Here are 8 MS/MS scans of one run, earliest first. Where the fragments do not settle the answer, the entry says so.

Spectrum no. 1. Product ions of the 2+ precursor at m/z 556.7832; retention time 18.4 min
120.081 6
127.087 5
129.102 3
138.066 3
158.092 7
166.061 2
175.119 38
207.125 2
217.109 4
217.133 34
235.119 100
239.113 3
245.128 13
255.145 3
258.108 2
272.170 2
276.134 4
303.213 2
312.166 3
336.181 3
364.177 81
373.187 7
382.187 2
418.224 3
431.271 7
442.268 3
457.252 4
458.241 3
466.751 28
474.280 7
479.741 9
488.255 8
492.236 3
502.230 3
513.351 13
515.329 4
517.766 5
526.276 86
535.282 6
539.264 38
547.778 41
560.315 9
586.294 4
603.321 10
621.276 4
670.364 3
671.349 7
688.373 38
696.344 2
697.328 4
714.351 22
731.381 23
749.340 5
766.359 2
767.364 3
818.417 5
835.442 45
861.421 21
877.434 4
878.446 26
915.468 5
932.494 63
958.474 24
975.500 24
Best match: HPFQEQK[Carbamyl]R
Assignment confidence: 80%
Alternative assignments: n/a
Identified fragments:
120.081 6 immonium F
127.087 5 n/a
129.102 3 n/a
138.066 3 n/a
158.092 7 y(1)-NH3
166.061 2 n/a
175.119 38 y(1)
207.125 2 a(2)
217.109 4 b(2)-H2O
217.133 34 PF-CO internal
235.119 100 b(2)
239.113 3 n/a
245.128 13 PF internal
255.145 3 n/a
258.108 2 QE internal
272.170 2 n/a
276.134 4 FQ internal
303.213 2 n/a
312.166 3 n/a
336.181 3 n/a
364.177 81 b(3)-H2O
373.187 7 PFQ internal
382.187 2 b(3)
418.224 3 n/a
431.271 7 n/a
442.268 3 n/a
457.252 4 y(3)-NH3
458.241 3 n/a
466.751 28 n/a
474.280 7 y(3)
479.741 9 y(7)-NH3++
488.255 8 y(7)++
492.236 3 b(4)-H2O
502.230 3 PFQE internal
513.351 13 n/a
515.329 4 n/a
517.766 5 n/a
526.276 86 n/a
535.282 6 n/a
539.264 38 n/a
547.778 41 precursor-H2O++
560.315 9 n/a
586.294 4 y(4)-NH3
603.321 10 y(4)
621.276 4 b(5)-H2O
670.364 3 n/a
671.349 7 n/a
688.373 38 n/a
696.344 2 n/a
697.328 4 n/a
714.351 22 y(5)-NH3
731.381 23 y(5)
749.340 5 b(6)-H2O
766.359 2 n/a
767.364 3 n/a
818.417 5 n/a
835.442 45 n/a
861.421 21 y(6)-NH3
877.434 4 n/a
878.446 26 y(6)
915.468 5 n/a
932.494 63 n/a
958.474 24 y(7)-NH3
975.500 24 y(7)

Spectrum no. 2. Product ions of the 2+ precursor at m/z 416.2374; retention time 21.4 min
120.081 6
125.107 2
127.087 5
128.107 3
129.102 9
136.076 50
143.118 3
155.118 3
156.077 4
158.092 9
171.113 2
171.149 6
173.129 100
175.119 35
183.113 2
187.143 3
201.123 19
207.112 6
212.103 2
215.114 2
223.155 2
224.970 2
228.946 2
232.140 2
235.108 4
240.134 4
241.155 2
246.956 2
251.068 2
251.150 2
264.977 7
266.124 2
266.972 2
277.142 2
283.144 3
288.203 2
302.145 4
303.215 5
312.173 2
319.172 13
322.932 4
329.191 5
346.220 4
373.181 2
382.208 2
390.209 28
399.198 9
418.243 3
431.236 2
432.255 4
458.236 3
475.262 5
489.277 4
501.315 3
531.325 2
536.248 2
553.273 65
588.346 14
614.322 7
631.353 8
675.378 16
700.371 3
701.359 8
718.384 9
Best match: LSGVEK[Carbamyl]R
Assignment confidence: 90%
Alternative assignments: n/a
Calculated monoisotopic mass: 830.4610 Da | Protein's organism: Salpingoeca rosetta
Identified fragments:
120.081 6 n/a
125.107 2 n/a
127.087 5 n/a
128.107 3 n/a
129.102 9 n/a
136.076 50 n/a
143.118 3 n/a
155.118 3 n/a
156.077 4 n/a
158.092 9 y(1)-NH3
171.113 2 n/a
171.149 6 n/a
173.129 100 a(2)
175.119 35 y(1)
183.113 2 b(2)-H2O
187.143 3 n/a
201.123 19 b(2)
207.112 6 n/a
212.103 2 n/a
215.114 2 n/a
223.155 2 n/a
224.970 2 n/a
228.946 2 n/a
232.140 2 n/a
235.108 4 n/a
240.134 4 b(3)-H2O
241.155 2 n/a
246.956 2 n/a
251.068 2 n/a
251.150 2 n/a
264.977 7 n/a
266.124 2 n/a
266.972 2 n/a
277.142 2 n/a
283.144 3 n/a
288.203 2 n/a
302.145 4 n/a
303.215 5 n/a
312.173 2 n/a
319.172 13 n/a
322.932 4 n/a
329.191 5 y(2)-NH3
346.220 4 y(2)
373.181 2 n/a
382.208 2 n/a
390.209 28 n/a
399.198 9 n/a
418.243 3 n/a
431.236 2 n/a
432.255 4 n/a
458.236 3 y(3)-NH3
475.262 5 y(3)
489.277 4 n/a
501.315 3 n/a
531.325 2 n/a
536.248 2 n/a
553.273 65 n/a
588.346 14 n/a
614.322 7 y(5)-NH3
631.353 8 y(5)
675.378 16 n/a
700.371 3 y(6)-H2O
701.359 8 y(6)-NH3
718.384 9 y(6)

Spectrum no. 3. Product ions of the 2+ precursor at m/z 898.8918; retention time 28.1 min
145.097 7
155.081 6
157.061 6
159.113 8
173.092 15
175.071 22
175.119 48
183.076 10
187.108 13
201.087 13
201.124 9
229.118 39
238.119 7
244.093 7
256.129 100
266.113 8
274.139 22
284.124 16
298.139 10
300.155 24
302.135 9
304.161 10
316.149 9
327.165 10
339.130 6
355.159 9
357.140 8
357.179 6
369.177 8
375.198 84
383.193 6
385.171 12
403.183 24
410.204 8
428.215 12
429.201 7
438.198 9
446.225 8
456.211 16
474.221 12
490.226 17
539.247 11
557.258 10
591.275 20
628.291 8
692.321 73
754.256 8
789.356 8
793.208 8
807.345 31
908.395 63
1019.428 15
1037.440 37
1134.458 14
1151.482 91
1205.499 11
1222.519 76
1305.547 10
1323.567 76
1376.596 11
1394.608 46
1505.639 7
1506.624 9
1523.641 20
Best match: SSVEATANQ[Deamidated]TDTTDAER
Assignment confidence: 95%
Alternative assignments: n/a
Calculated monoisotopic mass: 1795.7708 Da | Protein's organism: Salpingoeca rosetta
Identified fragments:
145.097 7 AT-CO internal
155.081 6 AT-H2O internal
157.061 6 b(2)-H2O
159.113 8 SV-CO internal
173.092 15 AT internal
175.071 22 b(2)
175.119 48 y(1)
183.076 10 EA-H2O internal
187.108 13 SV internal
201.087 13 EA internal
201.124 9 VE-CO internal
229.118 39 VE internal
238.119 7 n/a
244.093 7 NQ[Deamidated] internal
256.129 100 b(3)-H2O
266.113 8 n/a
274.139 22 b(3)
284.124 16 EAT-H2O internal
298.139 10 SVE-H2O internal
300.155 24 VEA internal
302.135 9 EAT internal
304.161 10 y(2)
316.149 9 SVE internal
327.165 10 n/a
339.130 6 n/a
355.159 9 n/a
357.140 8 n/a
357.179 6 n/a
369.177 8 n/a
375.198 84 y(3)
383.193 6 n/a
385.171 12 b(4)-H2O
403.183 24 b(4)
410.204 8 n/a
428.215 12 n/a
429.201 7 n/a
438.198 9 n/a
446.225 8 a(5)
456.211 16 b(5)-H2O
474.221 12 b(5)
490.226 17 y(4)
539.247 11 n/a
557.258 10 b(6)-H2O
591.275 20 y(5)
628.291 8 b(7)-H2O
692.321 73 y(6)
754.256 8 n/a
789.356 8 n/a
793.208 8 n/a
807.345 31 y(7)
908.395 63 y(8)
1019.428 15 y(9)-H2O
1037.440 37 y(9)
1134.458 14 y(10)-NH3
1151.482 91 y(10)
1205.499 11 y(11)-NH3
1222.519 76 y(11)
1305.547 10 y(12)-H2O
1323.567 76 y(12)
1376.596 11 y(13)-H2O
1394.608 46 y(13)
1505.639 7 y(14)-H2O
1506.624 9 y(14)-NH3
1523.641 20 y(14)

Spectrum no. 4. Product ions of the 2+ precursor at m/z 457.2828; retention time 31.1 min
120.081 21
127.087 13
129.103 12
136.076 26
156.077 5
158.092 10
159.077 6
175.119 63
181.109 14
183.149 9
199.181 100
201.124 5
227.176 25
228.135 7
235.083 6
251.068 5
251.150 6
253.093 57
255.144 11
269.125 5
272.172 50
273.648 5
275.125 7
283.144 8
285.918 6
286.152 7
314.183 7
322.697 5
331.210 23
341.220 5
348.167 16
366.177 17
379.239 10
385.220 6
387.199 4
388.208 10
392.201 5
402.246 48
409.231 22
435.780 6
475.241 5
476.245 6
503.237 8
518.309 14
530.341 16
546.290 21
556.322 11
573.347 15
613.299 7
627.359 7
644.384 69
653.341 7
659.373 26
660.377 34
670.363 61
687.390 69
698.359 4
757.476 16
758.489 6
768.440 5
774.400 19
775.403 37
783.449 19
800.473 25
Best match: ILNK[Carbamyl]AGVR
Assignment confidence: 90%
Alternative assignments: n/a
Calculated monoisotopic mass: 912.5505 Da | Protein's organism: Salpingoeca rosetta
Identified fragments:
120.081 21 n/a
127.087 13 n/a
129.103 12 n/a
136.076 26 n/a
156.077 5 n/a
158.092 10 y(1)-NH3
159.077 6 n/a
175.119 63 y(1)
181.109 14 n/a
183.149 9 n/a
199.181 100 a(2)
201.124 5 n/a
227.176 25 b(2)
228.135 7 LN internal
235.083 6 n/a
251.068 5 n/a
251.150 6 n/a
253.093 57 n/a
255.144 11 n/a
269.125 5 n/a
272.172 50 n/a
273.648 5 n/a
275.125 7 n/a
283.144 8 n/a
285.918 6 n/a
286.152 7 NK[Carbamyl] internal
314.183 7 y(3)-NH3
322.697 5 n/a
331.210 23 y(3)
341.220 5 b(3)
348.167 16 n/a
366.177 17 n/a
379.239 10 n/a
385.220 6 y(4)-NH3
387.199 4 n/a
388.208 10 n/a
392.201 5 n/a
402.246 48 y(4)
409.231 22 n/a
435.780 6 n/a
475.241 5 n/a
476.245 6 n/a
503.237 8 n/a
518.309 14 n/a
530.341 16 n/a
546.290 21 n/a
556.322 11 y(5)-NH3
573.347 15 y(5)
613.299 7 n/a
627.359 7 n/a
644.384 69 n/a
653.341 7 n/a
659.373 26 n/a
660.377 34 n/a
670.363 61 y(6)-NH3
687.390 69 y(6)
698.359 4 n/a
757.476 16 n/a
758.489 6 n/a
768.440 5 n/a
774.400 19 n/a
775.403 37 n/a
783.449 19 y(7)-NH3
800.473 25 y(7)

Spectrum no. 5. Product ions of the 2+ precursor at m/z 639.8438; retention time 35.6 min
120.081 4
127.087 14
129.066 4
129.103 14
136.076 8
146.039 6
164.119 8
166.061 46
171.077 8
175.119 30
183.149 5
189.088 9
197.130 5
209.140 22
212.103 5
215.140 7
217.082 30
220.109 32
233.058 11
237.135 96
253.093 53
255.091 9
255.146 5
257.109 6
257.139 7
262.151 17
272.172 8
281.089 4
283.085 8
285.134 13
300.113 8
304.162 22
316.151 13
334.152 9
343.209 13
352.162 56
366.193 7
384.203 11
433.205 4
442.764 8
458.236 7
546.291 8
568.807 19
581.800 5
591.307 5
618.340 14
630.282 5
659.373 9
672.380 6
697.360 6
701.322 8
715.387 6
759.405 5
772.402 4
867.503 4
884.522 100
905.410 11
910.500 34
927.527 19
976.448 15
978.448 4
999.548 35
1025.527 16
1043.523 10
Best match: VHDPK[Carbamyl]LLEER
Assignment confidence: 85%
Alternative assignments: n/a
Calculated monoisotopic mass: 1277.6728 Da | Protein's organism: Salpingoeca rosetta
Identified fragments:
120.081 4 n/a
127.087 14 n/a
129.066 4 n/a
129.103 14 n/a
136.076 8 n/a
146.039 6 n/a
164.119 8 n/a
166.061 46 n/a
171.077 8 n/a
175.119 30 y(1)
183.149 5 n/a
189.088 9 n/a
197.130 5 n/a
209.140 22 a(2)
212.103 5 n/a
215.140 7 n/a
217.082 30 n/a
220.109 32 n/a
233.058 11 n/a
237.135 96 b(2)
253.093 53 n/a
255.091 9 n/a
255.146 5 n/a
257.109 6 n/a
257.139 7 n/a
262.151 17 n/a
272.172 8 n/a
281.089 4 n/a
283.085 8 n/a
285.134 13 n/a
300.113 8 n/a
304.162 22 y(2)
316.151 13 n/a
334.152 9 b(3)-H2O
343.209 13 n/a
352.162 56 b(3)
366.193 7 n/a
384.203 11 n/a
433.205 4 y(3)
442.764 8 n/a
458.236 7 n/a
546.291 8 y(4)
568.807 19 n/a
581.800 5 y(9)-NH3++
591.307 5 n/a
618.340 14 n/a
630.282 5 n/a
659.373 9 y(5)
672.380 6 n/a
697.360 6 n/a
701.322 8 n/a
715.387 6 b(6)-H2O
759.405 5 n/a
772.402 4 n/a
867.503 4 n/a
884.522 100 n/a
905.410 11 n/a
910.500 34 y(7)-NH3
927.527 19 y(7)
976.448 15 n/a
978.448 4 n/a
999.548 35 n/a
1025.527 16 y(8)-NH3
1043.523 10 n/a

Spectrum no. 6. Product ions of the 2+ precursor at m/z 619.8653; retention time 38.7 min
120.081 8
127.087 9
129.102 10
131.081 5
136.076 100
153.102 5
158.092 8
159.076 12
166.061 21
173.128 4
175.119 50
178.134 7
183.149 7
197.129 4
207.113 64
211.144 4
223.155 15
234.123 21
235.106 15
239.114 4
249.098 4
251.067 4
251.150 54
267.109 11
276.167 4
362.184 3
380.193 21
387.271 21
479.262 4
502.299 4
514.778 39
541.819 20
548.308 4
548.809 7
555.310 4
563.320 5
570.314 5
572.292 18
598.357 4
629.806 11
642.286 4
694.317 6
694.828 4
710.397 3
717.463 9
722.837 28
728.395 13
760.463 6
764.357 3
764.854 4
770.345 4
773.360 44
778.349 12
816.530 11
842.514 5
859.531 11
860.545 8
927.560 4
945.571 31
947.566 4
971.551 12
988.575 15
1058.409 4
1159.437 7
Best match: LHEVTK[Carbamyl]VLTR
Assignment confidence: 85%
Alternative assignments: n/a
Calculated monoisotopic mass: 1237.7143 Da | Protein's organism: Salpingoeca rosetta
Identified fragments:
120.081 8 n/a
127.087 9 n/a
129.102 10 n/a
131.081 5 n/a
136.076 100 n/a
153.102 5 n/a
158.092 8 y(1)-NH3
159.076 12 n/a
166.061 21 n/a
173.128 4 n/a
175.119 50 y(1)
178.134 7 n/a
183.149 7 n/a
197.129 4 n/a
207.113 64 n/a
211.144 4 n/a
223.155 15 a(2)
234.123 21 n/a
235.106 15 n/a
239.114 4 n/a
249.098 4 n/a
251.067 4 n/a
251.150 54 b(2)
267.109 11 n/a
276.167 4 y(2)
362.184 3 b(3)-H2O
380.193 21 b(3)
387.271 21 n/a
479.262 4 b(4)
502.299 4 n/a
514.778 39 n/a
541.819 20 n/a
548.308 4 n/a
548.809 7 n/a
555.310 4 n/a
563.320 5 y(9)++
570.314 5 n/a
572.292 18 n/a
598.357 4 n/a
629.806 11 n/a
642.286 4 n/a
694.317 6 n/a
694.828 4 n/a
710.397 3 n/a
717.463 9 n/a
722.837 28 n/a
728.395 13 n/a
760.463 6 y(6)
764.357 3 n/a
764.854 4 n/a
770.345 4 n/a
773.360 44 n/a
778.349 12 n/a
816.530 11 n/a
842.514 5 y(7)-NH3
859.531 11 y(7)
860.545 8 n/a
927.560 4 n/a
945.571 31 n/a
947.566 4 n/a
971.551 12 y(8)-NH3
988.575 15 y(8)
1058.409 4 n/a
1159.437 7 n/a

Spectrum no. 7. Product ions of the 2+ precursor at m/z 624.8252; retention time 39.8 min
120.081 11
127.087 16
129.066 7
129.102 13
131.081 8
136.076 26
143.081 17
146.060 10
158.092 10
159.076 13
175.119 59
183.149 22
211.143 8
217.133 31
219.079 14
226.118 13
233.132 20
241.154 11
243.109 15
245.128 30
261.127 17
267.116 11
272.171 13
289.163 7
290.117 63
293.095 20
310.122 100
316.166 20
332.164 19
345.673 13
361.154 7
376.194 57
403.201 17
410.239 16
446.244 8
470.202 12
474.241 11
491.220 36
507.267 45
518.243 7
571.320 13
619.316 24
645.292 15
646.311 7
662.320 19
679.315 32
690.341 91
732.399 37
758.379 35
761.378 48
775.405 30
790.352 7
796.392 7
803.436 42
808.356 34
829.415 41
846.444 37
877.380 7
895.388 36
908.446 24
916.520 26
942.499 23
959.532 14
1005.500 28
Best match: AAM[Oxidation]LALK[Carbamyl]DSGGR
Assignment confidence: 90%
Alternative assignments: n/a
Calculated monoisotopic mass: 1247.6292 Da | Protein's organism: Salpingoeca rosetta
Identified fragments:
120.081 11 n/a
127.087 16 n/a
129.066 7 n/a
129.102 13 n/a
131.081 8 n/a
136.076 26 n/a
143.081 17 b(2)
146.060 10 n/a
158.092 10 y(1)-NH3
159.076 13 n/a
175.119 59 y(1)
183.149 22 n/a
211.143 8 n/a
217.133 31 n/a
219.079 14 n/a
226.118 13 b(3)-CH4SO
233.132 20 n/a
241.154 11 n/a
243.109 15 n/a
245.128 30 n/a
261.127 17 n/a
267.116 11 n/a
272.171 13 n/a
289.163 7 y(3)
290.117 63 b(3)
293.095 20 n/a
310.122 100 n/a
316.166 20 n/a
332.164 19 AM[Oxidation]L internal
345.673 13 n/a
361.154 7 n/a
376.194 57 y(4)
403.201 17 b(4)
410.239 16 b(5)-CH4SO
446.244 8 a(5)
470.202 12 n/a
474.241 11 b(5)
491.220 36 y(5)
507.267 45 n/a
518.243 7 n/a
571.320 13 n/a
619.316 24 n/a
645.292 15 y(6)-NH3
646.311 7 n/a
662.320 19 y(6)
679.315 32 n/a
690.341 91 n/a
732.399 37 n/a
758.379 35 y(7)-NH3
761.378 48 n/a
775.405 30 y(7)
790.352 7 n/a
796.392 7 n/a
803.436 42 n/a
808.356 34 n/a
829.415 41 y(8)-NH3
846.444 37 y(8)
877.380 7 n/a
895.388 36 n/a
908.446 24 n/a
916.520 26 n/a
942.499 23 y(9)-NH3
959.532 14 y(9)
1005.500 28 n/a

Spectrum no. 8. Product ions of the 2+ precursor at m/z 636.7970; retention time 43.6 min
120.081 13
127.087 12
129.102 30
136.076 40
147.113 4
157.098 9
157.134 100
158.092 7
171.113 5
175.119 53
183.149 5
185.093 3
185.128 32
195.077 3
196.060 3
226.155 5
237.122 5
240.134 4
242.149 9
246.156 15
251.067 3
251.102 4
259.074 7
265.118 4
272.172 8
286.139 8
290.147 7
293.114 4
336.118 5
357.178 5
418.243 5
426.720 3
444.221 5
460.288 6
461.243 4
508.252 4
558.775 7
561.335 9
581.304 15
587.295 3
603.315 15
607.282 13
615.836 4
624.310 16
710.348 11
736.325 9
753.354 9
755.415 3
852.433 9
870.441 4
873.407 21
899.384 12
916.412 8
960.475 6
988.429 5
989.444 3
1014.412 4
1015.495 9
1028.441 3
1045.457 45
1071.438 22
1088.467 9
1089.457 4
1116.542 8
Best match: ALGDYEYK[Carbamyl]DR
Assignment confidence: 90%
Alternative assignments: n/a
Calculated monoisotopic mass: 1271.5782 Da | Protein's organism: Salpingoeca rosetta
Identified fragments:
120.081 13 n/a
127.087 12 n/a
129.102 30 n/a
136.076 40 immonium Y
147.113 4 n/a
157.098 9 n/a
157.134 100 a(2)
158.092 7 y(1)-NH3
171.113 5 LG internal
175.119 53 y(1)
183.149 5 n/a
185.093 3 n/a
185.128 32 b(2)
195.077 3 n/a
196.060 3 n/a
226.155 5 n/a
237.122 5 n/a
240.134 4 n/a
242.149 9 b(3)
246.156 15 n/a
251.067 3 n/a
251.102 4 n/a
259.074 7 n/a
265.118 4 YE-CO internal
272.172 8 n/a
286.139 8 LGD internal
290.147 7 y(2)
293.114 4 YE internal
336.118 5 GDY internal
357.178 5 b(4)
418.243 5 n/a
426.720 3 n/a
444.221 5 y(3)-NH3
460.288 6 n/a
461.243 4 y(3)
508.252 4 n/a
558.775 7 n/a
561.335 9 n/a
581.304 15 n/a
587.295 3 n/a
603.315 15 n/a
607.282 13 y(4)-NH3
615.836 4 n/a
624.310 16 y(4)
710.348 11 n/a
736.325 9 y(5)-NH3
753.354 9 y(5)
755.415 3 n/a
852.433 9 n/a
870.441 4 n/a
873.407 21 n/a
899.384 12 y(6)-NH3
916.412 8 y(6)
960.475 6 n/a
988.429 5 n/a
989.444 3 n/a
1014.412 4 y(7)-NH3
1015.495 9 n/a
1028.441 3 n/a
1045.457 45 n/a
1071.438 22 y(8)-NH3
1088.467 9 y(8)
1089.457 4 n/a
1116.542 8 n/a

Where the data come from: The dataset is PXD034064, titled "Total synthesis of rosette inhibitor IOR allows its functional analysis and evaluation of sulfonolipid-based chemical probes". Digestion: trypsin.